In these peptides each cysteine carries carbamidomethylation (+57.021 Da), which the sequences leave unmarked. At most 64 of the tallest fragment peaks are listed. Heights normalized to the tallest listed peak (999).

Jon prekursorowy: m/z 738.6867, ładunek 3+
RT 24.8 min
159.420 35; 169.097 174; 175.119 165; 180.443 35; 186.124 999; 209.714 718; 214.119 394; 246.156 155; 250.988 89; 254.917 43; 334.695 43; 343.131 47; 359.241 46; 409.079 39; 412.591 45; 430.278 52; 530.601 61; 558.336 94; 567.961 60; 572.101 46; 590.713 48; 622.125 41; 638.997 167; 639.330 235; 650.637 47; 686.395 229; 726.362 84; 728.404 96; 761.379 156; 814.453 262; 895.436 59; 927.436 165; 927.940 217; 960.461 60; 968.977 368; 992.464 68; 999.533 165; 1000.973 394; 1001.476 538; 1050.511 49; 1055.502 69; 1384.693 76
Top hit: NVFNM(ox)AHQEQGQQQQALAR, 0.99
Modifications: oxidation on M5 | Molecular formula: C91H144N32O31S | Monoisotopic mass: 2213.0396 Da | Matched intensity: 67% | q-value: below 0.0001 | Protein: Flavohemoprotein (hmp, P39662) | Location: 41-59 | Organism: Cupriavidus necator | Stretches of unproven order: N4-A6, Q8-Q10, G11-Q12
Peaks accounted for: 175.119 (y1), 186.124 (a2), 214.119 (b2), 246.156 (y2), 359.241 (y3), 430.278 (y4), 558.336 (y5), 686.395 (y6), 761.379 (y13^2), 814.453 (y7), 895.436 (y16-CH4SO^2), 927.436 (y16^2), 927.940 (y16^2 M+1), 968.977 (y17-CH4SO^2), 992.464 (y17-NH3^2), 999.533 (y9), 1000.973 (y17^2), 1001.476 (y17^2 M+1), 1050.511 (y18^2), 1384.693 (y12)

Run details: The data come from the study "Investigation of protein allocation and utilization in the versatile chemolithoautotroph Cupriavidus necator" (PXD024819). Taxonomy: Cupriavidus necator H16. The sample: strain: H16 (DSM 428); genome: GCA_000009285.2; material: whole cells; setting: chemostat steady state; medium: minimal medium, ammonium limitation (fructose carbon source); dilution rate: 0.20 per hour. Enzymatic digestion was performed using trypsin. Acquired on Q Exactive HF with HCD.